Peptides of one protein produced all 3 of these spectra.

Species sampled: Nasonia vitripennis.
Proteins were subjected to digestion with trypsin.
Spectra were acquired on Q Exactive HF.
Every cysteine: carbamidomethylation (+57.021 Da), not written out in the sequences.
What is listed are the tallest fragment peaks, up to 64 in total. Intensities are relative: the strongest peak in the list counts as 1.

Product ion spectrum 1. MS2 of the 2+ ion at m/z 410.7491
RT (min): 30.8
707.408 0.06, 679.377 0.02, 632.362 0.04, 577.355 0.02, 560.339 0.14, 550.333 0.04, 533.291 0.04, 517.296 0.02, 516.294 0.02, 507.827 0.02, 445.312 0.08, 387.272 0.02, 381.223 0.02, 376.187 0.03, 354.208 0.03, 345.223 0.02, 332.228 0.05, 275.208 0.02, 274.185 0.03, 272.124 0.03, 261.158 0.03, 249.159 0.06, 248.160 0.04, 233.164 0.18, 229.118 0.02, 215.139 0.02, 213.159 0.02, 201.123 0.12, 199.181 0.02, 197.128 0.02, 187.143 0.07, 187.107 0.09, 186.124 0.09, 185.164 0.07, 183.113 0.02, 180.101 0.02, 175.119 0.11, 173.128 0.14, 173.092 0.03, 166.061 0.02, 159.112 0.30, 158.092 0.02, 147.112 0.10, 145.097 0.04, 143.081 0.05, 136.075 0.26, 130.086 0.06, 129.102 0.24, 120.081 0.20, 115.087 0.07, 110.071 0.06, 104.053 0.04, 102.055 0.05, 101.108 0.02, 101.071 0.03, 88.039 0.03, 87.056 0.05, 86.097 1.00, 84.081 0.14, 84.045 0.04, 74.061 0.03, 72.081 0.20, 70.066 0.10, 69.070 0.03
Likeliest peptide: IFDLGKK
Assignment confidence: almost certain
Peak assignments:
- 147.112: y1
- 275.208: y2
- 332.228: y3
- 445.312: y4
- 560.339: y5
- 707.408: y6
- 354.208: y6 2+
- 261.158: b2
- 376.187: b3
- 129.102: y1-H2O
- 130.086: y1-NH3
- 233.164: a2
- 84.081: K-NH3 immonium
- 86.097: L/I immonium
- 88.039: D immonium
- 101.108: K immonium
- 120.081: F immonium

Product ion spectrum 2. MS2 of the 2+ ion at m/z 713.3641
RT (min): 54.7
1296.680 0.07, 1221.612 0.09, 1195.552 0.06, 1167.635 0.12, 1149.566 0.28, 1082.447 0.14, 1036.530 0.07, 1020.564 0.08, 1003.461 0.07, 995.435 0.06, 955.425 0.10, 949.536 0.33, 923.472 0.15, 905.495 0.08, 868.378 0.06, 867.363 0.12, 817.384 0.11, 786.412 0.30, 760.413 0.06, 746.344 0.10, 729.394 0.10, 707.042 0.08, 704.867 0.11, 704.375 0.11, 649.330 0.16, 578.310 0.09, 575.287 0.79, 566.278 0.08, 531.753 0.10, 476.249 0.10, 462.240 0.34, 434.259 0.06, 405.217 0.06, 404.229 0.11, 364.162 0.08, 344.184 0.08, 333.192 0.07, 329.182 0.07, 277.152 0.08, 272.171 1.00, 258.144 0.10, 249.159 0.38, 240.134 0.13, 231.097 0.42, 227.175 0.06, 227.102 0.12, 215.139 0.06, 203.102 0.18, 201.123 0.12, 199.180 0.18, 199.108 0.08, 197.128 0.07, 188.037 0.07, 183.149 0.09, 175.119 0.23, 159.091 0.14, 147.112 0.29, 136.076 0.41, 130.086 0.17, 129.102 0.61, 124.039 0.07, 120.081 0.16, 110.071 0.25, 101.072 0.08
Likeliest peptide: YLPEHGPLDAWK
Assignment confidence: almost certain
Peak assignments:
- 147.112: y1
- 333.192: y2
- 404.229: y3
- 729.394: y6
- 786.412: y7
- 923.472: y8
- 462.240: y8 2+
- 1149.566: y10
- 575.287: y10 2+
- 277.152: b2
- 129.102: y1-H2O
- 130.086: y1-NH3
- 566.278: y10-H2O 2+
- 249.159: a2
- 364.162: int(PEH)
- 110.071: H immonium
- 136.076: Y immonium
- 159.091: W immonium
Apparently also in the isolation window: KEFAPFGTITSVK [z=2] - b2 258.144, y4 434.259, b4 476.249, y9 949.536, y10 1020.564, y11 1167.635, y12 1296.680

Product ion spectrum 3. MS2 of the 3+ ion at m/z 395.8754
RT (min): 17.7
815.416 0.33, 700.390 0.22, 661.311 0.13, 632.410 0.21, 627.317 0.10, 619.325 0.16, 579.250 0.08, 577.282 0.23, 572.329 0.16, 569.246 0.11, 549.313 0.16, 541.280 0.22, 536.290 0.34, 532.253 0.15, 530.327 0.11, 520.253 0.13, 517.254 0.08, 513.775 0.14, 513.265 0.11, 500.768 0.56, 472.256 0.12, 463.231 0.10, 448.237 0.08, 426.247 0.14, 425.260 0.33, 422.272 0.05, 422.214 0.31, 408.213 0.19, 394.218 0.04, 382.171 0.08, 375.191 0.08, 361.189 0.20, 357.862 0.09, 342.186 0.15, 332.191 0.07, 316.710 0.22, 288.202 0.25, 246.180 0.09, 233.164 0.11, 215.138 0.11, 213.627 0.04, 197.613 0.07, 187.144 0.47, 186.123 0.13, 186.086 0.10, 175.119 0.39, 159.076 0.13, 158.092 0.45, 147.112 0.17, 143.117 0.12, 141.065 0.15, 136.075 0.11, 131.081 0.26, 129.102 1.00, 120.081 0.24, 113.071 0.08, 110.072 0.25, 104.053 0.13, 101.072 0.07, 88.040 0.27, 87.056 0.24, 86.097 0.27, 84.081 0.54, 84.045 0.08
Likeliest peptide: NAGKDQFHIR
Assignment confidence: almost certain
Peak assignments:
- 175.119: y1
- 288.202: y2
- 425.260: y3
- 572.329: y4
- 700.390: y5
- 815.416: y6
- 408.213: y6 2+
- 472.256: y7 2+
- 500.768: y8 2+
- 536.290: y9 2+
- 357.862: y9 3+
- 186.086: b2
- 342.186: y5-NH3 2+
- 87.056: a1
- 158.092: a2
- 84.045: Q-NH3 immonium
- 84.081: K-NH3 immonium
- 86.097: L/I immonium
- 88.040: D immonium
- 101.072: Q immonium
- 110.072: H immonium
- 120.081: F immonium

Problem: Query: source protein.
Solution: Large ribosomal subunit protein uL16 (100120189, A0A7M7GGK3).

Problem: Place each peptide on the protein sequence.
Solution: IFDLGKK (33-39), NAGKDQFHIR (79-88), YLPEHGPLDAWK (199-210).

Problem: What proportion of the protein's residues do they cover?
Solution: Covered: 29 of 218 residues = 13%.